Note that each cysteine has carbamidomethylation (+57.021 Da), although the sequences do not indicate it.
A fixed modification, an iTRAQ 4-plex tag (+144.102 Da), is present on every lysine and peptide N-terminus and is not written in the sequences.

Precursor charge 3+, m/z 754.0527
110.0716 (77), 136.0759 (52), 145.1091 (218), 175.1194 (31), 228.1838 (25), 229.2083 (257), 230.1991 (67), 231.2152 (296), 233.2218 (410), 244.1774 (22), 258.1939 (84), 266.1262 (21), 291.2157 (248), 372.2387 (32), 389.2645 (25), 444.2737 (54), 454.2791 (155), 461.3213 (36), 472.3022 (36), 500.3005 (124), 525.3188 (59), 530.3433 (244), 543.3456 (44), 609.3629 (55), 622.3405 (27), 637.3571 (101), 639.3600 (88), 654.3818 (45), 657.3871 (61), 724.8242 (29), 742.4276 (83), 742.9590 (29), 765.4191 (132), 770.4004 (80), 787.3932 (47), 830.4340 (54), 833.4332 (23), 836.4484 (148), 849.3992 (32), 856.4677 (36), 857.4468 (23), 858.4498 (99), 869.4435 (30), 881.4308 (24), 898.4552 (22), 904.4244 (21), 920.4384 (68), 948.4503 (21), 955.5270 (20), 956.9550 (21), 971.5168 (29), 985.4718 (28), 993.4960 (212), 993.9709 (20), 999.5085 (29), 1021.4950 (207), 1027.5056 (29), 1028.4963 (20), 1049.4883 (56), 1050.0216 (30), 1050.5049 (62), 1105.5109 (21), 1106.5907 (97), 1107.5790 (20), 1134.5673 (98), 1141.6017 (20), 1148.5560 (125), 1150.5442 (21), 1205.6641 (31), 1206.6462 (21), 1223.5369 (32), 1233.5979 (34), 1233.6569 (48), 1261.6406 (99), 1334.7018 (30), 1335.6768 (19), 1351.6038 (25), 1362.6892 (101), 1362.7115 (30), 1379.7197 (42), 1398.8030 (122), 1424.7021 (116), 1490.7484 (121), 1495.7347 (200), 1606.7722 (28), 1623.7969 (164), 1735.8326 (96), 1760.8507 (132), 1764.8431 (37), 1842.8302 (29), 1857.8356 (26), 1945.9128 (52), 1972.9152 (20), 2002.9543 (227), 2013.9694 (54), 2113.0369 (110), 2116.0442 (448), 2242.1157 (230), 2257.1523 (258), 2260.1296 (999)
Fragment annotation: 291.2157 y1, 2002.9543 y16, 145.1091 tag ion, 1495.7347 y11, 1623.7969 y12, 454.2791 y2, 836.4484 b7, 765.4191 b6, 1760.8507 y13, 1148.5560 y8, 500.3005 b4, 1490.7484 b12, 1424.7021 y10, 1362.6892 b11, 637.3571 b5, 1261.6406 y9, 1735.8326 b14, 639.3600 y4, 258.1939 b1, 770.4004 y5, 110.0716 Imm-H, 230.1991 a1, 525.3188 y3, 1049.4883 y7, 609.3629 a5, 1945.9128 y15, 136.0759 Imm-Y, 472.3022 a4, 372.2387 b3, 1334.7018 a11, 971.5168 a8, 999.5085 b8, 1606.7722 y12-NH3, 985.4718 b16^2, 622.3405 y4-NH3, 881.4308 y6-NH3, 898.4552 y6
First choice: LGGQHQAYIVEQMNAYK plus a sodium ion in place of a proton (+21.982 Da), site not determined [probable]
Protein: Cytochrome (cc4, A0A1D3GSQ2); Position in protein: 159-175; Observed mass: 2259.136 Da

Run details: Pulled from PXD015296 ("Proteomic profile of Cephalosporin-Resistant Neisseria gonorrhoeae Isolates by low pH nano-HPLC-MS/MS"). Organism(s): Neisseria gonorrhoeae. Sample conditions: material: cells; medium: GC agar; time: 20 h growth; extract: whole-cell lysate, tryptic peptides; itraq channels: reference strain ATCC 49226 (114) and three cephalosporin-resistant clinical isolates (115, 116, 117). Peptides were produced with trypsin as the protease. MS used: Q Exactive.